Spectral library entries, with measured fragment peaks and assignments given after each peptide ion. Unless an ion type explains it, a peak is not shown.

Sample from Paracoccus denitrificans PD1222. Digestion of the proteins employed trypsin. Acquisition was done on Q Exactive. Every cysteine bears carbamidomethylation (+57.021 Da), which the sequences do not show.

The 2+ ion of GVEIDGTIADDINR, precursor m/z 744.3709
	129.103 (82) [a2]
	157.097 (100) [b2]
	175.120 (13) [y1]
	197.129 (10) [internal-TI-H2O]
	201.123 (5) [internal-VE-CO]
	215.139 (18) [internal-TI]
	225.123 (9) [internal-EI-H2O]
	229.118 (7) [internal-VE]
	243.134 (6) [internal-EI]
	258.145 (6) [a3]
	272.133 (4) [y2-NH3]
	286.140 (74) [b3]
	289.162 (7) [y2]
	340.151 (10) [internal-EID-H2O]
	358.161 (4) [internal-EID]
	371.231 (6) [a4]
	399.222 (6) [b4]
	402.246 (19) [y3]
	517.273 (26) [y4]
	632.301 (17) [y5]
	654.308 (5) [b7-H2O]
	703.338 (58) [y6]
	816.420 (34) [y7]
	917.467 (13) [y8]
	956.477 (6) [y9-H2O]
	974.491 (51) [y9]
	1071.509 (10) [y10-H2O]
	1089.517 (73) [y10]
	1202.605 (21) [y11]
	1331.635 (6) [y12]
Conf.: 99%

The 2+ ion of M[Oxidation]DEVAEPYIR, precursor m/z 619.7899
	86.097 (100) [imm(L/I)]
	102.056 (31) [imm(E)]
	112.088 (11) [imm(R-NH3)]
	136.076 (36) [imm(Y)]
	143.118 (19) [internal-VA-CO]
	158.093 (7) [y1-NH3]
	171.113 (7) [internal-VA]
	175.119 (35) [y1]
	199.071 (10) [b2-CH4SO]
	201.123 (19) [internal-EV-CO]
	229.118 (7) [internal-EV]
	263.070 (36) [b2]
	392.110 (23) [b3]
	548.324 (40) [y4]
	748.402 (43) [y6]
	847.468 (23) [y7]
	976.508 (12) [y8]
Conf.: 99%

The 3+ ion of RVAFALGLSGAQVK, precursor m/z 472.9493
	101.071 (8) [imm(Q)]
	120.081 (10) [b2-NH3++]
	129.066 (3) [internal-GA]
	129.103 (11) [y1-H2O]
	130.087 (5) [y1-NH3]
	143.118 (25) [internal-VA-CO]
	145.061 (5) [internal-SG]
	147.113 (9) [y1]
	171.113 (13) [internal-VA]
	173.128 (4) [internal-LS-CO]
	200.103 (6) [internal-AQ]
	201.124 (4) [internal-LS]
	216.098 (7) [internal-SGA]
	246.181 (11) [y2]
	257.124 (12) [internal-GAQ]
	258.147 (4) [internal-GLS]
	273.163 (4) [b5++]
	295.168 (4) [y6++]
	327.214 (4) [b3]
	344.157 (14) [internal-SGAQ]
	356.229 (4) [y3-H2O]
	357.212 (6) [y3-NH3]
	358.213 (7) [b7++]
	371.214 (3) [y8-H2O++]
	374.240 (7) [y3]
	445.278 (9) [y4]
	502.299 (35) [y5]
	517.325 (24) [a5]
	545.320 (100) [b5]
	589.331 (76) [y6]
	630.409 (15) [a6]
	658.404 (17) [b6]
	687.430 (10) [a7]
	702.415 (9) [y7]
	715.425 (87) [b7]
	741.427 (4) [y8-H2O]
	759.436 (30) [y8]
	800.513 (7) [a8]
	828.509 (7) [b8]
Conf.: 99%

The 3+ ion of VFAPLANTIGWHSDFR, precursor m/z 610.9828
	141.102 (14) [internal-AP-CO]
	159.092 (8) [imm(W)]
	169.097 (19) [internal-AP]
	175.119 (17) [y1]
	183.149 (51) [internal-PL-CO]
	186.088 (36) [internal-AN]
	211.144 (29) [internal-PL]
	219.149 (100) [a2]
	247.144 (85) [b2]
	282.181 (21) [internal-APL]
	287.135 (9) [internal-ANT]
	299.172 (18) [internal-LAN]
	318.182 (11) [b3]
	322.188 (90) [y2]
	353.219 (6) [internal-APLA]
	396.224 (8) [internal-PLAN]
	437.215 (6) [y3]
	497.274 (6) [internal-PLANT]
	505.257 (16) [y13+++]
	524.247 (16) [y4]
	616.793 (6) [y10++]
	652.315 (23) [y11++]
	661.306 (25) [y5]
	708.855 (11) [y12++]
	748.876 (6) [y13-NH3++]
	757.381 (17) [y13++]
	792.900 (13) [y14++]
	847.387 (11) [y6]
	904.406 (55) [y7]
	1017.492 (16) [y8]
	1118.540 (10) [y9]
	1232.579 (17) [y10]
	1303.623 (15) [y11]
Conf.: 99%